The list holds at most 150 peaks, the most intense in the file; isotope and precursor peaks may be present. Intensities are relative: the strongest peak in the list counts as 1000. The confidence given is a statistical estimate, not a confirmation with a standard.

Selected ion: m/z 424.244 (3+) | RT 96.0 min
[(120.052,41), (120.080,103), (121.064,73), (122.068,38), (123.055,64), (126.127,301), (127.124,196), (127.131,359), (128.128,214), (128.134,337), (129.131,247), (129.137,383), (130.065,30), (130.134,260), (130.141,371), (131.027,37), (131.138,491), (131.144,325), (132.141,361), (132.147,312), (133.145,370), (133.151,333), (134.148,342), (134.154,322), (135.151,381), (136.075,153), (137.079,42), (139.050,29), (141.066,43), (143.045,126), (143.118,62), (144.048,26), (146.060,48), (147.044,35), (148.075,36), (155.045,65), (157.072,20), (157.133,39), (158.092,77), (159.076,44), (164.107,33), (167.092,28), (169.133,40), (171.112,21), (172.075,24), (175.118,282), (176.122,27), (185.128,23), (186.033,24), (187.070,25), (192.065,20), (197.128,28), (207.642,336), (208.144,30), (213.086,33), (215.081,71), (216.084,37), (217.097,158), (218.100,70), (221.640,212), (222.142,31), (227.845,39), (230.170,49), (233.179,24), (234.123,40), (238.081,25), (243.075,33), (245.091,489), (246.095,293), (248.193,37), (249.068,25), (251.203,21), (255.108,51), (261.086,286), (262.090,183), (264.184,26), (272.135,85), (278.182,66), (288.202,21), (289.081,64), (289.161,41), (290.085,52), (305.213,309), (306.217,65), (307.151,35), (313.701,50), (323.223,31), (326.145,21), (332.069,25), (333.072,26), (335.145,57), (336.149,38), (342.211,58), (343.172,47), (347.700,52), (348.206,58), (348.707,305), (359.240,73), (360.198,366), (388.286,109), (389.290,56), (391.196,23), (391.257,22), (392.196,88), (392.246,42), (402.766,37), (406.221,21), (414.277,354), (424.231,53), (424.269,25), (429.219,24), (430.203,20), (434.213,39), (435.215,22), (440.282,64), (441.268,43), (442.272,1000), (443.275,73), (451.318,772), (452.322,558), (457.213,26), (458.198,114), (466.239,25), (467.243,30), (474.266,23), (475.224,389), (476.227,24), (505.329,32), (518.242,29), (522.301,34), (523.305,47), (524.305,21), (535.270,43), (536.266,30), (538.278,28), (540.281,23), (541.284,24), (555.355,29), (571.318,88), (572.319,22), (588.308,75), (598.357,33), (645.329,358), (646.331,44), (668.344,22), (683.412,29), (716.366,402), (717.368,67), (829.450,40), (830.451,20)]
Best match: (+304.21)-HIAGLN(+0.98)ANR (prob. 99%)
Modified residues: a TMTpro tag on the N-terminus and deamidation on N6 | Elemental formula: C48[13C]7H92N16[15N]2O16 | Matched intensity: 61% | Bonds covered: 8 of 8 | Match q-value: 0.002 | Protein: S1 RNA-binding domain-containing protein 1 (SRBD1, Q8N5C6) | Location: 720-728 | Species: Homo sapiens | Observed mass: 1269.710 Da
Peak identities:
m/z 175.118: y1
m/z 289.161: y2
m/z 360.198: y3
m/z 475.224: y4
m/z 588.308: y5
m/z 645.329: y6
m/z 716.366: y7
m/z 829.450: y8
m/z 442.272: b1
m/z 221.640: b1++
m/z 555.355: b2
m/z 278.182: b2++
m/z 313.701: b3++
m/z 683.412: b4
m/z 342.211: b4++
m/z 158.092: y1-NH3
m/z 272.135: y2-NH3
m/z 343.172: y3-NH3
m/z 457.213: y4-H2O
m/z 458.198: y4-NH3
m/z 414.277: a1
m/z 143.118: int. GL-CO
m/z 157.133: int. IA-CO
m/z 159.076: int. N(+0.98)A-CO
m/z 171.112: int. GL
m/z 185.128: int. IA
m/z 187.070: int. N(+0.98)A
m/z 305.213: intact tag
m/z 126.127: reporter
m/z 127.124: reporter
m/z 127.131: reporter
m/z 128.128: reporter
m/z 128.134: reporter
m/z 129.131: reporter
m/z 129.137: reporter
m/z 130.134: reporter
m/z 130.141: reporter
m/z 131.138: reporter
m/z 131.144: reporter
m/z 132.141: reporter
m/z 132.147: reporter
m/z 133.145: reporter
m/z 133.151: reporter
m/z 134.148: reporter
m/z 134.154: reporter
m/z 135.151: reporter
m/z 176.122: y1 isotope
m/z 222.142: b1++ isotope
m/z 306.217: intact tag isotope
m/z 443.275: b1 isotope
m/z 476.227: y4 isotope
m/z 646.331: y6 isotope
m/z 717.368: y7 isotope
m/z 830.451: y8 isotope

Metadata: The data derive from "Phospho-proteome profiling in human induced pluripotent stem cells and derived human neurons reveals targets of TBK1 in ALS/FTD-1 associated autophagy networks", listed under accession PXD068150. This one is from Homo sapiens. The sample: method: TMTpro 18-plex, Orbitrap HCD MS2. The proteins underwent trypsin digestion. The technique used to fragment the peptides was HCD.